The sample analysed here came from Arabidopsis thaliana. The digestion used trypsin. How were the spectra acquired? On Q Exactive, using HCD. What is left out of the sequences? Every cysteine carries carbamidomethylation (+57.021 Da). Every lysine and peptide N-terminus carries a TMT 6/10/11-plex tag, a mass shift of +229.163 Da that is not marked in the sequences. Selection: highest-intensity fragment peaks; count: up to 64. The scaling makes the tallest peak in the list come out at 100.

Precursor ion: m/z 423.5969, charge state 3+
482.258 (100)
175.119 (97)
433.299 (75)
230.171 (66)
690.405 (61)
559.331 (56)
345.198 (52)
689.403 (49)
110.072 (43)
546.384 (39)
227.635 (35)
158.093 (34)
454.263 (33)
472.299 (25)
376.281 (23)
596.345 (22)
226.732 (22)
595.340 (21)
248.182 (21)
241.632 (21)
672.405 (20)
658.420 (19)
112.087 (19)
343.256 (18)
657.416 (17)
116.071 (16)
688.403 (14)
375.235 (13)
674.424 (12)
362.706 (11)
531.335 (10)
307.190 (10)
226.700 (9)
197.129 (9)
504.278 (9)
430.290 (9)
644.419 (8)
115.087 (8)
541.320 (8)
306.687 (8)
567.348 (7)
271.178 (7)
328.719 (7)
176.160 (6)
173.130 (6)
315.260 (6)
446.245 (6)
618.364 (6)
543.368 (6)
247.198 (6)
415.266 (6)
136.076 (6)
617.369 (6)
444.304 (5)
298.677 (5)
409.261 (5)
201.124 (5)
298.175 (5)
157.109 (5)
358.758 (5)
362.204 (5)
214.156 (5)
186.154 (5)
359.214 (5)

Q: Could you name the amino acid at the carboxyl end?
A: K, that is, lysine.

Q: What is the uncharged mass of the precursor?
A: A neutral mass of 1267.769 Da follows from (m/z − 1.00728) × 3.

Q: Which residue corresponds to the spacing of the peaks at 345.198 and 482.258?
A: Between the peaks lies a gap of 137.060, matching histidine (H), for which the residue mass is 137.059.

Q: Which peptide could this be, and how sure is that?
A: {"DHLQLGK": "highly likely, 90%"}

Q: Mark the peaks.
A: Imm-H (110.072), cleaved tag (230.171), b2++ (241.632), b3++ (298.175), b1 (345.198), b4++ (362.204), y1 (376.281), y2 (433.299), a2 (454.263), b2 (482.258), y3 (546.384), a3 (567.348), b3 (595.340), y4-NH3 (657.416)

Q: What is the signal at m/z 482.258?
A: The peak at m/z 482.258 comes from b2, that is, the first 2 residues (DH), charge 1+.

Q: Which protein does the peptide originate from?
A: Serine--tRNA ligase, chloroplastic/mitochondrial (OVA7, Q8RWT8), residues 213 to 219 (shared; other genes: 5).